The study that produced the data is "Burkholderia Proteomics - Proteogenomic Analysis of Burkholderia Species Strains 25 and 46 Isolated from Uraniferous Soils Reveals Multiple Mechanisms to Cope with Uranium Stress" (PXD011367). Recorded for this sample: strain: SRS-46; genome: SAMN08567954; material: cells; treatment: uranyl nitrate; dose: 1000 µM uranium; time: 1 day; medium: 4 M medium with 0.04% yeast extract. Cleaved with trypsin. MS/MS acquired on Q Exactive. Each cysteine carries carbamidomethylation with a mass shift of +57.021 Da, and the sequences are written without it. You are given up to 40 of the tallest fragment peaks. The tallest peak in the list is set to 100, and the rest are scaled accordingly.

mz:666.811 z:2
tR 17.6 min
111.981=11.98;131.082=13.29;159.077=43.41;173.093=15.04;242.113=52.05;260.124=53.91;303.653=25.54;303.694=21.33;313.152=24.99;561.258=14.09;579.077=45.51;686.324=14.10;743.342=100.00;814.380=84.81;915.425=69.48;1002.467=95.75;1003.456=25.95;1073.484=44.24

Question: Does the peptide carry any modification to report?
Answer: The answer is no.

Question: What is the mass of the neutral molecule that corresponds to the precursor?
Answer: 1331.607 Da. Working: subtract the proton mass 1.00728 from the m/z, then multiply by 2.

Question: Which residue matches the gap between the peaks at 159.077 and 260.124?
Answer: The separation is 101.047, consistent with threonine (T) at residue mass 101.048.

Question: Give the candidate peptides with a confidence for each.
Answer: SATASTAGGHTSER (high)

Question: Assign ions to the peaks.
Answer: 743.342 -> y(7); 1002.467 -> y(10); 814.380 -> y(8); 915.425 -> y(9); 260.124 -> b(3); 242.113 -> b(3)-H2O; 1073.484 -> y(11); 159.077 -> b(2); 313.152 -> b(4)-H2O; 173.093 -> internal AT; 686.324 -> y(6); 131.082 -> a(2)